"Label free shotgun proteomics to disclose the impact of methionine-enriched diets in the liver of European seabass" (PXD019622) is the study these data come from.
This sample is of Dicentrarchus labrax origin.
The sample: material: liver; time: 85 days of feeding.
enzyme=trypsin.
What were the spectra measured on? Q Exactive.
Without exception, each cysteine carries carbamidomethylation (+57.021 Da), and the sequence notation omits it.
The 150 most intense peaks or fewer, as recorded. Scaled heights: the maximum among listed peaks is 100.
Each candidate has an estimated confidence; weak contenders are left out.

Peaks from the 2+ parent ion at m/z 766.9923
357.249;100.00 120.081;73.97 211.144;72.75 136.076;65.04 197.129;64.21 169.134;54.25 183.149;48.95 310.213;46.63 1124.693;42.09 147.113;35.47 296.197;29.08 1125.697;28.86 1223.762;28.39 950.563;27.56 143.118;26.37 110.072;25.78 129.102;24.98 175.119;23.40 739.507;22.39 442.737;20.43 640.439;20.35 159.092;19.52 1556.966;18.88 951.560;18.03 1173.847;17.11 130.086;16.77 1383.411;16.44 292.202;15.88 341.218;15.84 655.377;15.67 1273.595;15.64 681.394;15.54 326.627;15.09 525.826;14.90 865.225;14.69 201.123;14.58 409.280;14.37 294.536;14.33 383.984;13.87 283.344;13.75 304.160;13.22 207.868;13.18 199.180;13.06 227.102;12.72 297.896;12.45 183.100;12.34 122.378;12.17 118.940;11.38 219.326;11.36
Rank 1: LPVVGSQIVGLIPLK
Confidence: very strong, 99%
Modifications: none; Chemical formula: C73H129N17O18; Precursor mass error: -0.1 ppm; Matched intensity: 59%; Organism: Dicentrarchus labrax; Order not shown by the fragments: L1-P2, G5-Q7, P13-L14
Fragment matches: 129.102: y1-18, 130.086: y1-17, 147.113: y1, 169.134: internal-PV-28, 183.149: a2, 197.129: internal-PV, 211.144: b2, 292.202: b3-18, 296.197: internal-PVV, 310.213: b3, 341.218: internal-QIV, 357.249: y3, 409.280: b4, 525.826: y10-17(2+), 640.439: y6, 681.394: b7, 739.507: y7, 950.563: b10, 951.560: b10 iso1, 1124.693: y11, 1125.697: y11 iso1, 1223.762: y12